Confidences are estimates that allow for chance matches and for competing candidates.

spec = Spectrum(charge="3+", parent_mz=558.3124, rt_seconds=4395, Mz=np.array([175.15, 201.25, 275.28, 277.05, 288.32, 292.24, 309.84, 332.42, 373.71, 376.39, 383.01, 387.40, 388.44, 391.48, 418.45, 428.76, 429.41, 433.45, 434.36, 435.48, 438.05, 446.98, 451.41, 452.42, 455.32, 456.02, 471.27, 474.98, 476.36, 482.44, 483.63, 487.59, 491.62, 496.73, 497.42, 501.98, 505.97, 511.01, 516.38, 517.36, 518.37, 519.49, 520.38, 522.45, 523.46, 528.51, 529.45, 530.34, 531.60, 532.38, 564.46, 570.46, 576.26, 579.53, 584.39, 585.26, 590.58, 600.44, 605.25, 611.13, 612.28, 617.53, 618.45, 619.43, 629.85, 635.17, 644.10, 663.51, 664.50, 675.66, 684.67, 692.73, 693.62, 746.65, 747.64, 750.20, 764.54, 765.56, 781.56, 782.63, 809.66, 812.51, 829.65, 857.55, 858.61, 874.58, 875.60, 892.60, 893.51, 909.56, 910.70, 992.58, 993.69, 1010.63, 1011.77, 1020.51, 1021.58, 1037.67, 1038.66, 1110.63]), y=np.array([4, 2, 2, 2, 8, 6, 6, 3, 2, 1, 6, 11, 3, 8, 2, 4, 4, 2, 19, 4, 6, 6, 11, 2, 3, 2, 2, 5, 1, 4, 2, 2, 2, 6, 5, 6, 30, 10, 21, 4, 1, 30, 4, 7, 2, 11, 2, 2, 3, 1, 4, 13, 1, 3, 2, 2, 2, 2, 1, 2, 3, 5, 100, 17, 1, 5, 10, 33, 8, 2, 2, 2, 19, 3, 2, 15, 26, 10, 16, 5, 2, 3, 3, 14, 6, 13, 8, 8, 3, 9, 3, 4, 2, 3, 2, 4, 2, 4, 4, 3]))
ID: [iTRAQ8plex]-ELAYQTFEVLR (99%)
Calculated mass: 1671.9139 Da
Precursor error: +0.9 ppm
Intensity explained: 68%
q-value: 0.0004
Measured neutral mass: 1671.915 Da
Fragment matches: y1 at 175.15, y2 at 288.32, y3 at 387.40, y4 at 516.38, y5 at 663.51, y5^2 at 332.42, y6 at 764.54, y6^2 at 383.01, y7 at 892.60, y8^2 at 528.51, b1 at 434.36, b3 at 618.45, b4 at 781.56, b5 at 909.56, b5^2 at 455.32, b6 at 1010.63, b6^2 at 505.97, b7^2 at 579.53, b8^2 at 644.10, b9^2 at 693.62, b10^2 at 750.20, y7-18 at 874.58, y8-18 at 1037.67, b7-18^2 at 570.46, a2 at 519.49, y3+i at 388.44, b1+i at 435.48, y4+i at 517.36, b3+i at 619.43, y5+i at 664.50, y6+i at 765.56, b4+i at 782.63, y7+i at 893.51, b5+i at 910.70, b6+i at 1011.77

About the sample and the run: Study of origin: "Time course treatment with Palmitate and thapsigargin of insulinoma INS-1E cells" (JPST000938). Sample source (organism): Rattus rattus. The sample: material: INS-1E insulinoma cells; strain: INS-1E. Cleaved with trypsin. Mass spectrometer LTQ Orbitrap Velos, fragmentation CID. Fragment m/z values are accurate only to about 0.5.